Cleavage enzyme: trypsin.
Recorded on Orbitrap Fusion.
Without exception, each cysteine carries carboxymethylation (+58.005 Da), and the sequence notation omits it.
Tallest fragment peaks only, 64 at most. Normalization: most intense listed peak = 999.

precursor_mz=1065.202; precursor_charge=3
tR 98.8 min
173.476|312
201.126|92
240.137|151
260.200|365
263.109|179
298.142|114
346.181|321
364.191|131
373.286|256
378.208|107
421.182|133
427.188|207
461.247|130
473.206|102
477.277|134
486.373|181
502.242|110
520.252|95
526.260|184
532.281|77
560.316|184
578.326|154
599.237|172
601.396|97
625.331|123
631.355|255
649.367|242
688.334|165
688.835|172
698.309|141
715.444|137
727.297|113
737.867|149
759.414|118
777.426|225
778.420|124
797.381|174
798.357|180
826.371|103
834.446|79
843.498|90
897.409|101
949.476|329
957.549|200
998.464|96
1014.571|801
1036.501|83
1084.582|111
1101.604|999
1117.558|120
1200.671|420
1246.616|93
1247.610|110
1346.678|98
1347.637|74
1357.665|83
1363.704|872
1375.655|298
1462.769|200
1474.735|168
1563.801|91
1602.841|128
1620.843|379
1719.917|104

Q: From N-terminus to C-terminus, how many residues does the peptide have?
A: Residue count: 30.

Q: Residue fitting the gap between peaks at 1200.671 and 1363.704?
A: The observed gap, 163.033, agrees with the residue mass of methionine (M) with dioxidation, 163.030.

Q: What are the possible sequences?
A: VTYLTAQGDPAEEVVGTVM(diox)VSGNQNDLLLK - 90%

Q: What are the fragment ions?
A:
201.126: b2
260.200: y2
263.109: int VM(diox)
298.142: int PAE
346.181: b3-H2O
364.191: b3
373.286: y3
378.208: int TYL
421.182: int GTVM(diox)
427.188: int PAEE
477.277: b4
486.373: y4
526.260: int PAEEV
560.316: b5-H2O
578.326: b5
601.396: y5
625.331: int PAEEVV
631.355: b6-H2O
649.367: b6
715.444: y6
759.414: b7-H2O
777.426: b7
834.446: b8
843.498: y7
949.476: b9
957.549: y8
1014.571: y9
1084.582: y10-NH3
1101.604: y10
1117.558: b11
1200.671: y11
1246.616: b12
1247.610: b12 13C
1346.678: y12-NH3
1363.704: y12
1375.655: b13
1462.769: y13
1474.735: b14
1602.841: y15-H2O
1620.843: y15
1719.917: y16